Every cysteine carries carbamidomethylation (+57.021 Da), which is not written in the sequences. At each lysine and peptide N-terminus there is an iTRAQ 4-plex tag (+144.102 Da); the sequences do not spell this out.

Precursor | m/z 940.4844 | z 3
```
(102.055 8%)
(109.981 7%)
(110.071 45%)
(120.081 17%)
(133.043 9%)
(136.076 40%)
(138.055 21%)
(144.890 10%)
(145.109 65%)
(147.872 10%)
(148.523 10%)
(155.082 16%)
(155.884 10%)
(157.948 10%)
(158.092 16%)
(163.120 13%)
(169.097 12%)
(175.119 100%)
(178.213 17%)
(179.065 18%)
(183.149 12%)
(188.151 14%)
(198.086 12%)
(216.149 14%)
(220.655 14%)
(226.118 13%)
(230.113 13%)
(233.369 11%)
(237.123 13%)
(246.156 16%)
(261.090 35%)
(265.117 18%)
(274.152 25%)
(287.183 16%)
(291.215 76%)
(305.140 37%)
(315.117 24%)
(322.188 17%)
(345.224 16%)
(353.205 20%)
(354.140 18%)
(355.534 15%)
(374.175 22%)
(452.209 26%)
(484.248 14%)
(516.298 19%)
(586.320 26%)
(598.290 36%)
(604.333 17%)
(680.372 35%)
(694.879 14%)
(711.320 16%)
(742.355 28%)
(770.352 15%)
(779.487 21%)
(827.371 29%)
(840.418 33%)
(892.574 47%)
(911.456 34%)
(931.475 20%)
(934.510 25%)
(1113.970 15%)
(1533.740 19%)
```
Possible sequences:
  HAMNLEAVNTYEGTHDIHALILGR (very likely, 90%)
Formula: C120[13C]3H195N36[15N]O37S | Error: +0.3 ppm | Intensity explained: 37% | Protein's organism: Mus musculus
Assigned peaks: 175.12 -> y1 | 345.22 -> y3 | 779.49 -> y7 | 892.57 -> y8 | 353.21 -> b2 | 484.25 -> b3 | 598.29 -> b4 | 840.42 -> b6 | 911.46 -> b7 | 158.09 -> y1-NH3 | 322.19 -> internal IHA | 354.14 -> internal THD | 102.06 -> E immonium | 110.07 -> H immonium | 136.08 -> Y immonium | 145.11 -> cleaved tag

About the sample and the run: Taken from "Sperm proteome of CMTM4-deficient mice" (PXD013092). The analysed material came from Mus musculus. Recorded for this sample: material: sperm; itraq mix: Cmtm4 knockout and wild type. The proteins were cleaved with trypsin. Data were collected on Q Exactive.